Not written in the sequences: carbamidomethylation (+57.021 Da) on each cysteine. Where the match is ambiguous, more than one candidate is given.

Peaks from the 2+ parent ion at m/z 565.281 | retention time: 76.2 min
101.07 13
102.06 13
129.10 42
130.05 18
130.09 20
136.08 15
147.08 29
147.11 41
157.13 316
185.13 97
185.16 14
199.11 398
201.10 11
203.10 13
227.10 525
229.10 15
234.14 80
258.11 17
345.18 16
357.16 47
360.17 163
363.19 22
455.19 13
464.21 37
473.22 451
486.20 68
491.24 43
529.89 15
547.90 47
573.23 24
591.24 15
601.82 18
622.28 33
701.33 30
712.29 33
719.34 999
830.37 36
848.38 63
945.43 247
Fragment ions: 147.11 y1, 234.14 y2, 363.19 y3, 491.24 y4, 622.28 y5, 719.34 y6, 360.17 y6++, 848.38 y7, 945.43 y8, 473.22 y8++, 185.13 b2, 129.10 y1-H2O, 130.09 y1-NH3, 345.18 y3-H2O, 701.33 y6-H2O, 830.37 y7-H2O, 464.21 y8-H2O++, 157.13 a2, 199.11 int PE-CO, 201.10 int PM-CO, 227.10 int PE, 229.10 int PM, 258.11 int QE, 357.16 int PMQ, 455.19 int PEPM, 486.20 int EPMQ, 573.23 int PMQES, 712.29 int PEPMQE, 101.07 immonium Q, 102.06 immonium E
Possible identities:
  ALPEPMQESK - 0.99
Mods: none
Calculated monoisotopic mass: 1128.5485 Da
Explained intensity: 96%
Protein: Chromogranin-A (CHGA, P10645)
Residues: 153-162
Organism: Homo sapiens
Order not fixed by the main ion series: A1-L2

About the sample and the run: Sample source (organism): Homo sapiens. Experimental condition: material: colorectal tissue, microdissected cells (FFPE); clinical group: normal mucosa. Precursor fragmentation: HCD.